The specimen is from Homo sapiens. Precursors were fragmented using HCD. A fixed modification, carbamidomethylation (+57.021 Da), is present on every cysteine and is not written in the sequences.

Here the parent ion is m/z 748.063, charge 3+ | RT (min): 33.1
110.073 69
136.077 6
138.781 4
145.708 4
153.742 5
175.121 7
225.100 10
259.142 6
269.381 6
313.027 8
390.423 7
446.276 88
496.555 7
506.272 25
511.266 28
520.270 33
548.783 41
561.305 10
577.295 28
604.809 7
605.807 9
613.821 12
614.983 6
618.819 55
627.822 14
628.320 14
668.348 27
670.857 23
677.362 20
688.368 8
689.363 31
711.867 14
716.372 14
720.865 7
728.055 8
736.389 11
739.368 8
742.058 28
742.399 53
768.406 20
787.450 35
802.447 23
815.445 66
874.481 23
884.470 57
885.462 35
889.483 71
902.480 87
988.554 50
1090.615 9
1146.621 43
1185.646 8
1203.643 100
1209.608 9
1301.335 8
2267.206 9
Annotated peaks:
- 175.121: y1 +R
- 446.276: y4 +AVT
- 561.305: y5 +D
- 689.363: y6 +Q
- 802.447: y7 +L
- 889.483: y8 +S
- 988.554: y9 +V
- 1146.621: y11 +GT
- 1203.643: y12 +G
- 670.857: y13^2 +H
- 716.372: b7
- 815.445: b8 +V
- 902.480: b9 +S
- 520.270: b10^2 +H
- 548.783: b11^2 +G
- 577.295: b12^2 +G
- 627.822: b13^2 +T
- 720.865: b15^2 +VS
- 259.142: y2-NH3
- 884.470: b9-H2O
- 511.266: b10-H2O^2
- 618.819: b13-H2O^2
- 668.348: b14-H2O^2
- 711.867: b15-H2O^2
- 768.406: b16-H2O^2
- 787.450: a8
- 874.481: a9
- 742.058: precursor-H2O^3
- 225.100: int SH
- 110.073: imm(H)
- 628.320: b13^2+i
- 742.399: precursor-H2O^3+i
Peptide call: RQVTSSGVSHGGTVSLQDAVTR, confident
Modifications: none
Formula: C91H156N32O34
Matched intensity: 83%
Backbone bonds with an ion: 13 of 21
Taxon: Homo sapiens